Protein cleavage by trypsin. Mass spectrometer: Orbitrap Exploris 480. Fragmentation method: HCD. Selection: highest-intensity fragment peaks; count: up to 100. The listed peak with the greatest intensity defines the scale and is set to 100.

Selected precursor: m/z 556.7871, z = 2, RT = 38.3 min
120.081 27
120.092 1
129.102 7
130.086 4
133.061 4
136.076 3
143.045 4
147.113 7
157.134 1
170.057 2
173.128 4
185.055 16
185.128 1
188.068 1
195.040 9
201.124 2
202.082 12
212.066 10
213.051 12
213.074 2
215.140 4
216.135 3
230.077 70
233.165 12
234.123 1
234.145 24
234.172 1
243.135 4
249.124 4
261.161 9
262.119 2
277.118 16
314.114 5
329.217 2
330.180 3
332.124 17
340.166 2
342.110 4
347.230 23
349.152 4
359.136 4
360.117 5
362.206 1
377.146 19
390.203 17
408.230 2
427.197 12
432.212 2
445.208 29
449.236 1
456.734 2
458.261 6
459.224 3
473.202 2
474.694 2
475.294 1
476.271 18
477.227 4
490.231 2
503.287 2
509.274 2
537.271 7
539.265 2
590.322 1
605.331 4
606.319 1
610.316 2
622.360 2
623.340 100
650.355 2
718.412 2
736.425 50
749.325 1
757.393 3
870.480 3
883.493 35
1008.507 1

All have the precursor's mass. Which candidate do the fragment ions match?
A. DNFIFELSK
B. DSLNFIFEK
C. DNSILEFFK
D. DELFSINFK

(A)
Count the b and y ions that match: 10 for A, 1 for B, 3 for C and 3 for D.

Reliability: confident, 99%
Fragment matches: 147.11 = y(1); 234.15 = y(2); 347.23 = y(3); 476.27 = y(4); 623.34 = y(5); 736.43 = y(6); 883.49 = y(7); 230.08 = b(2); 377.15 = b(3); 490.23 = b(4); 129.10 = y(1)-H2O; 130.09 = y(1)-NH3; 216.14 = y(2)-H2O; 329.22 = y(3)-H2O; 458.26 = y(4)-H2O; 605.33 = y(5)-H2O; 606.32 = y(5)-NH3; 718.41 = y(6)-H2O; 212.07 = b(2)-H2O; 213.05 = b(2)-NH3; 359.14 = b(3)-H2O; 360.12 = b(3)-NH3; 473.20 = b(4)-NH3; 202.08 = a(2); 349.15 = a(3); 173.13 = LS-CO internal; 201.12 = LS internal; 215.14 = EL-CO internal; 233.17 = FI-CO internal; 234.12 = NF-CO internal; 243.14 = EL internal; 249.12 = FE-CO internal; 261.16 = FI internal; 262.12 = NF internal; 277.12 = FE internal; 390.20 = IFE internal; 408.23 = FIF internal; 503.29 = IFEL internal; 537.27 = FIFE internal; 120.08 = immonium F